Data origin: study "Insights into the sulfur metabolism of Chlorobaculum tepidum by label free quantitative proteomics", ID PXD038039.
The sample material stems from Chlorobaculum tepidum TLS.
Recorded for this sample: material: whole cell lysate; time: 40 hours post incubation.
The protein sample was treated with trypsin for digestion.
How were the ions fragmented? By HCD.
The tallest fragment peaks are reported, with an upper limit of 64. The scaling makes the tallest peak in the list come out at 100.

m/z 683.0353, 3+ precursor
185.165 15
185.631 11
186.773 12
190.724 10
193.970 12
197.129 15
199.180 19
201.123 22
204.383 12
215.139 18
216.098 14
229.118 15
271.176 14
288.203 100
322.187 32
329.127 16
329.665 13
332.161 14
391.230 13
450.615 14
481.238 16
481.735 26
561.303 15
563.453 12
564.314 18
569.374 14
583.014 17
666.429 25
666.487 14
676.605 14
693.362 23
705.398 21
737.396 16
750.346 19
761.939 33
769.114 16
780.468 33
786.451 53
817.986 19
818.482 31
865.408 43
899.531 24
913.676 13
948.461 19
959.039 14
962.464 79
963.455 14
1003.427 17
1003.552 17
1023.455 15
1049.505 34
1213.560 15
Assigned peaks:
m/z 322.187: y2 +FR
m/z 564.314: y4 +IE
m/z 693.362: y5 +Q[Deamidated]
m/z 865.408: y7 +GD
m/z 962.464: y8 +P
m/z 481.735: y8(2+)
m/z 1049.505: y9 +S
m/z 786.451: b7
m/z 899.531: b8 +L
m/z 332.161: PSF internal
Assignment: KVNIPSFLVSPGDQ[Deamidated]IEFR (0.90)
Mods: deamidation on Q14
Formula: C94H147N23O28
Precursor error: +2.7 ppm
Backbone bonds with an ion: 8 of 17
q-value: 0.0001
Taxon: Chlorobaculum tepidum
Residues the ladder does not order: K1-F7, G12-D13, I15-E16, F17-R18